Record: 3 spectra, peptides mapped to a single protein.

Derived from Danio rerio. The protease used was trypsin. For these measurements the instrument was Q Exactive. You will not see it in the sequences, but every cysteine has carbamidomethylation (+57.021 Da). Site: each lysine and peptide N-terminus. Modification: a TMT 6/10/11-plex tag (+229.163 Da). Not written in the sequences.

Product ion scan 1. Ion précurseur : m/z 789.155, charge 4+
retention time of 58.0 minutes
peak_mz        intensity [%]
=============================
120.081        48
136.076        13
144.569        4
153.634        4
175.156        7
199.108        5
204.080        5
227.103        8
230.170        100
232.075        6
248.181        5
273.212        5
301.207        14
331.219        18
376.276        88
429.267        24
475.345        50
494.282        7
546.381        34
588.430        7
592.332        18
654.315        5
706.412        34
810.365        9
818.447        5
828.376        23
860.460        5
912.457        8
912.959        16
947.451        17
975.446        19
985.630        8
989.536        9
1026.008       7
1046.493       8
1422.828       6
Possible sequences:
* TYCSSFAQEYKPEVGELCAVK (prob. 0.99)
What each peak is:
376.276  y1
475.345  y2
546.381  y3
706.412  y4
331.219  b1
494.282  b2
654.315  b3
828.376  b5
975.446  b6
1046.493  b7
912.457  b11++
810.365  b5-H2O
947.451  a6
199.108  internal-PE-CO
204.080  internal-CA-CO
227.103  internal-PE
232.075  internal-CA
120.081  Imm-F
136.076  Imm-Y
230.170  tag ion
912.959  b11++ M+1

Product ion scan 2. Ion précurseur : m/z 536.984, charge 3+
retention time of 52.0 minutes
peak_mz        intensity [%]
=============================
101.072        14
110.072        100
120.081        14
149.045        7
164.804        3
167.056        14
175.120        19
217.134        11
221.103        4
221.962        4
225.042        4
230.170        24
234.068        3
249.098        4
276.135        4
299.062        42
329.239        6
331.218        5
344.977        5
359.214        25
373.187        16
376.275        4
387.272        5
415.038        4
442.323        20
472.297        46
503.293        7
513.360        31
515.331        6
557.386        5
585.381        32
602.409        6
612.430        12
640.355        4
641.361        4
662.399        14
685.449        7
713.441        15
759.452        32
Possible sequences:
* ELLQHPFQIVR (prob. 0.99)
What each peak is:
175.120  y1
387.272  y3
515.331  y4
662.399  y5
759.452  y6
359.214  b1
472.297  b2
585.381  b3
713.441  b4
331.218  a1
557.386  a3
685.449  a4
276.135  internal-FQ
373.187  internal-PFQ
101.072  Imm-Q
110.072  Imm-H
120.081  Imm-F
230.170  tag ion
Probably co-isolated: VLAVLNQHLNTR (3+, m/z 536.32): b2 442.323, y4 503.293, b3 513.360, b4 612.430, y5 640.355

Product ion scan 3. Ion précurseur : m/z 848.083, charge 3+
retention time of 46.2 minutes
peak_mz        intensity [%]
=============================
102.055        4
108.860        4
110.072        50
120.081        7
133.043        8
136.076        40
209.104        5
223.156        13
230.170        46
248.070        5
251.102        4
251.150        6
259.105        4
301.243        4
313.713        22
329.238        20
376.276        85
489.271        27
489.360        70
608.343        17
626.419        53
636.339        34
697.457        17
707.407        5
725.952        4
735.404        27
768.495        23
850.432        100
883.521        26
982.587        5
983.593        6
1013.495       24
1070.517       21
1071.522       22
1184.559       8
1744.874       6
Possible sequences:
* VCFVDYGNSCEVDAAHLK (prob. 0.99)
What each peak is:
376.276  y1
489.360  y2
626.419  y3
313.713  y3++
697.457  y4
768.495  y5
883.521  y6
982.587  y7
329.238  b1
489.271  b2
636.339  b3
735.404  b4
850.432  b5
1013.495  b6
1070.517  b7
1184.559  b8
301.243  a1
608.343  a3
707.407  a4
209.104  internal-AH
223.156  internal-HL-CO
248.070  internal-SC
251.150  internal-HL
259.105  internal-GNS
102.055  Imm-E
110.072  Imm-H
120.081  Imm-F
133.043  Imm-C(cam)
136.076  Imm-Y
230.170  tag ion
983.593  y7 M+1
1071.522  b7 M+1

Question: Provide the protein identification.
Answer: Tudor domain-containing protein 1 (tdrd1, Q58EK5).

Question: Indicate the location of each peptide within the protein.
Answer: TYCSSFAQEYKPEVGELCAVK (212-232), VCFVDYGNSCEVDAAHLK (707-724), ELLQHPFQIVR (979-989).

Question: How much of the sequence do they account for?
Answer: Sequence coverage is 4% (50 of 1175 residues).